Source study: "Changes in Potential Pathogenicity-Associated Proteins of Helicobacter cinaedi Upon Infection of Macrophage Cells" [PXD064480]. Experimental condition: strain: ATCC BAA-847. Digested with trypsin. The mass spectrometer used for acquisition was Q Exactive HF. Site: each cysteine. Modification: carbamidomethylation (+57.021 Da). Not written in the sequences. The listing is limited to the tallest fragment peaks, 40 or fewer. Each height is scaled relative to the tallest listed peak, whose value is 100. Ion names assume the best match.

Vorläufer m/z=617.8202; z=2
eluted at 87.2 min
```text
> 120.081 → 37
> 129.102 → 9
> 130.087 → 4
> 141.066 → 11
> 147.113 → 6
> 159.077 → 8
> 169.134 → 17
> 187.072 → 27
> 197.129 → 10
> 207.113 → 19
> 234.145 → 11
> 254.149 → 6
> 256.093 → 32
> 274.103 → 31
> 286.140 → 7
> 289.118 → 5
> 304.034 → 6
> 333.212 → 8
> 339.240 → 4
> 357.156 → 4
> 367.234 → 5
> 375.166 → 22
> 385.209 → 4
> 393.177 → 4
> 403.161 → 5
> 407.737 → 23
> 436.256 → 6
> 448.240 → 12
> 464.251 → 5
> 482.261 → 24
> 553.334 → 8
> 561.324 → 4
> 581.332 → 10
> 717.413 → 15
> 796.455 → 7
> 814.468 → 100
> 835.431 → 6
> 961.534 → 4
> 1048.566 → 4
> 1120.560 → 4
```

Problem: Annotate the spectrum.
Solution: y1 (147.113); y2 (234.145); y3 (333.212); y4 (448.240); y5 (561.324); y7 (717.413); y8 (814.468); y8 2+ (407.737); y9 (961.534); y10 (1048.566); b2 (187.072); b3 (274.103); y1-H2O (129.102); y1-NH3 (130.087); y8-H2O (796.455); b3-H2O (256.093); b4-H2O (403.161); a2 (159.077); internal PV-CO (169.134); internal PV (197.129); internal PVG (254.149); internal GLD (286.140); internal PVGL (367.234); internal VGLD (385.209); internal PVGLD (482.261); internal PVGLDV (581.332); imm(F) (120.081)

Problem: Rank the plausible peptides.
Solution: ADSFPVGLDVSK, near certain, 99%

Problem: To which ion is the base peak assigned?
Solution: For m/z 814.468, the assignment is y8: the last 8 residues (PVGLDVSK), charge 1+.

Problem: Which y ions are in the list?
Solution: y1, y2, y3, y4, y5, y7, y8, y9 and y10.